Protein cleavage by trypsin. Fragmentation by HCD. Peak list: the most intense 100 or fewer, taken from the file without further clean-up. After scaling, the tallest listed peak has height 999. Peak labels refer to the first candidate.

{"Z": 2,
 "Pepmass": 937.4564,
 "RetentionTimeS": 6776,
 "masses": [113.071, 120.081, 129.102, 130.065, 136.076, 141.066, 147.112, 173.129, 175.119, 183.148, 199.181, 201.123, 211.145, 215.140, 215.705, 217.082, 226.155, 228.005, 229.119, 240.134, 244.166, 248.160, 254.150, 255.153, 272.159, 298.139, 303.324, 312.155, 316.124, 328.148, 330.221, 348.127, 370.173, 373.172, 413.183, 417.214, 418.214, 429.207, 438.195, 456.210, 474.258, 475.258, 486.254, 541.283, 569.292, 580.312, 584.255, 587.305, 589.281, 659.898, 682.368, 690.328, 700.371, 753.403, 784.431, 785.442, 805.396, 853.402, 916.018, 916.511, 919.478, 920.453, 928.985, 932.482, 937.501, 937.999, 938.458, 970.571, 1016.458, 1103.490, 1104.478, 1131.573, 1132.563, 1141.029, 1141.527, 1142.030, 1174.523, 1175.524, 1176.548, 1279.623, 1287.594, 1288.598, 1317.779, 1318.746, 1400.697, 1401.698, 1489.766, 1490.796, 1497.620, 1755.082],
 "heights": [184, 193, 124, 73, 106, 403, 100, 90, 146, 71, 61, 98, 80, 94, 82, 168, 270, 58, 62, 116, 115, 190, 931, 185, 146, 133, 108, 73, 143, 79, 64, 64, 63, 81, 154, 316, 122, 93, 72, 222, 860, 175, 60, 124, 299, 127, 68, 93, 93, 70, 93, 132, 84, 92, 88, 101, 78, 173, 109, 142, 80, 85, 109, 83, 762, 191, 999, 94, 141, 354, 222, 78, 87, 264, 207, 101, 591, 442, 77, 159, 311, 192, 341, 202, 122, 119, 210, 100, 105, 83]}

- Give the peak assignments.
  {"147.11": "y1 +K", "248.16": "y2 +T", "474.26": "y4 +PE", "589.28": "y5 +D", "690.33": "y6 +T", "853.40": "y7 +Y", "1016.46": "y8 +Y", "1103.49": "y9 +S", "1174.52": "y10 +A", "1287.59": "y11 +I", "1400.70": "y12 +L", "217.08": "b2 +DT", "373.17": "b4 +VG", "587.31": "b6 +TL", "129.10": "y1-H2O", "298.14": "b3-H2O", "456.21": "b5-H2O", "569.29": "b6-H2O", "682.37": "b7-H2O", "753.40": "b8-H2O", "254.15": "int(GTL-H2O)", "272.16": "int(GTL)", "328.15": "int(PET)", "136.08": "Y immonium", "255.15": "int(GTL-H2O) isotope", "475.26": "y4 isotope", "1175.52": "y10 isotope", "1288.60": "y11 isotope", "1401.70": "y12 isotope"}

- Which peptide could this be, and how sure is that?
  DTVGTLIASYYTDPETK (high, 99%)